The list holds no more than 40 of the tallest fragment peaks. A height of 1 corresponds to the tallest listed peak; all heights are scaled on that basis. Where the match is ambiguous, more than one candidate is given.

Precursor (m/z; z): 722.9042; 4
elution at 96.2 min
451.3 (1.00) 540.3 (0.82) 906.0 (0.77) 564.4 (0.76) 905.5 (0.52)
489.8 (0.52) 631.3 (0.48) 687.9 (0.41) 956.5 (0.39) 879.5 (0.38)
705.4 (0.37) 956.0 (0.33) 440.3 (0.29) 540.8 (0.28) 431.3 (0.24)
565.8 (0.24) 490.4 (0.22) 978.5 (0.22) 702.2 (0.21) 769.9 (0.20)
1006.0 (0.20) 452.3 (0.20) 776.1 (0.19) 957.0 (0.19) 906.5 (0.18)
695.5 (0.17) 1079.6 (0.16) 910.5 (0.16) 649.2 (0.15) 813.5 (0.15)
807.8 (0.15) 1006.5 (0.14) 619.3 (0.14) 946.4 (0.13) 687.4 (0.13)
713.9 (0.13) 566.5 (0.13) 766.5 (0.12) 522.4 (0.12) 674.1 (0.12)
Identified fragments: 451.3 y1 +K(tmtpro), 564.4 y2 +L, 905.5 y15 2+, 956.5 y16 2+ +T, 1006.0 y17 2+ +V, 766.5 b4, 879.5 b5 +L, 978.5 b6 +V, 1079.6 b7 +T, 910.5 b15 2+, 946.4 b16 2+ +A, 452.3 y1 iso1
Best match: (tmtpro)-C(cam)LSTLVTPDSGTALVAGYDVLK(tmtpro) (prob. 90%)
Modified residues: a TMTpro tag on the N-terminus, carbamidomethylation on C1 and a TMTpro tag on K22
Theoretical neutral mass: 2887.5862 Da
Precursor mass error: +0.5 ppm
Share of listed intensity explained: 36%
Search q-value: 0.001
Protein's organism: Streptomyces formicae

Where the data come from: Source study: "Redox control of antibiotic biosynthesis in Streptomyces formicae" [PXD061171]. Organism of origin: Streptomyces formicae. Sample conditions: material: whole-cell biomass; medium: SFM agar; time: 5 days growth. The protease used was trypsin. Spectra were acquired by CID fragmentation; the instrument was Orbitrap Eclipse. The fragment scans are low resolution (about ±0.5 m/z).